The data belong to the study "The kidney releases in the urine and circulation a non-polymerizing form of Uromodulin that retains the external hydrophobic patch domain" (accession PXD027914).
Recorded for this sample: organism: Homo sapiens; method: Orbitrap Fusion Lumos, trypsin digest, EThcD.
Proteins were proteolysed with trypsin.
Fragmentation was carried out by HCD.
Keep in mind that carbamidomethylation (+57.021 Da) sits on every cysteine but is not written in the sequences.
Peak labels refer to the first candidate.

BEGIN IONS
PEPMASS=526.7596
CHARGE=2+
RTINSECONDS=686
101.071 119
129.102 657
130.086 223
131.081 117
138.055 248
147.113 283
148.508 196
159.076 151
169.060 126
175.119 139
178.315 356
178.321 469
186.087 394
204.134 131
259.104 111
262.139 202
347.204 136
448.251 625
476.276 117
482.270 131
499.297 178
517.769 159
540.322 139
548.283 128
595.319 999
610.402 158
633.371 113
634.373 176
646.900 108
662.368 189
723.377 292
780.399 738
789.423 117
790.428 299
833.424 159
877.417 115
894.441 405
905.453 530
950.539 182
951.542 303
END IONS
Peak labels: immonium Q at 101.071; a2 at 131.081; b2 at 159.076; y1 at 175.119; internal SNG at 259.104; y3 at 347.204; y4 at 448.251; y5 at 595.319; y6 at 723.377; y7 at 780.399; y8-17 at 877.417; y8 at 894.441
ID: ASNGQFTATR (confident, 99%)
Modifications: none | Elemental formula: C43H69N15O16 | Matched intensity: 38% | Cleavages seen: 7 of 9 | Observed mass: 1051.505 Da